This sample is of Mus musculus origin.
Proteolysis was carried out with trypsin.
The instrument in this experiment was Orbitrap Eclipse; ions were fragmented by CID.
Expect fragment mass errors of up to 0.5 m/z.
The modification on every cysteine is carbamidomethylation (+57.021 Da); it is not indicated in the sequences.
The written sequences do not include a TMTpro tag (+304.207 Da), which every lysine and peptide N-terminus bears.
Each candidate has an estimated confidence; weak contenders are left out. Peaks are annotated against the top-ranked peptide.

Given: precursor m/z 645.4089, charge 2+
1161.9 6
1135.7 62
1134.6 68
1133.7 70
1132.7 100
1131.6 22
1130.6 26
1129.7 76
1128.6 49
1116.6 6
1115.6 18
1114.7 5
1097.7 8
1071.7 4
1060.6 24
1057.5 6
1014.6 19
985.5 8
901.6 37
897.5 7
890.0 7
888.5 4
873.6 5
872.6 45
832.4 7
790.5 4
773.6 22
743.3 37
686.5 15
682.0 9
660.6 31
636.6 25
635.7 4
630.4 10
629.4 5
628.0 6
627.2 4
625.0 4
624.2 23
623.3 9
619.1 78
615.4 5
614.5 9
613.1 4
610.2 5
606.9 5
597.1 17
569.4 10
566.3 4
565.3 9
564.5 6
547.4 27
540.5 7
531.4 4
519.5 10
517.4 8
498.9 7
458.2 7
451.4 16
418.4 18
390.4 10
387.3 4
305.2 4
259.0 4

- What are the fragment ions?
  [(517.4, "y(4)"), (630.4, "y(5) +L"), (872.6, "y(7) +EI"), (418.4, "b(1) +L"), (547.4, "b(2) +E"), (660.6, "b(3) +I"), (773.6, "b(4) +L"), (901.6, "b(5) +Q"), (1014.6, "b(6) +L"), (1097.7, "b(7)-H2O"), (390.4, "a(1)"), (519.5, "a(2)"), (636.6, "precursor-H2O^2"), (873.6, "y(7) iso1")]

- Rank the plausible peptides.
  LEILQLTR
Estimated confidence: secure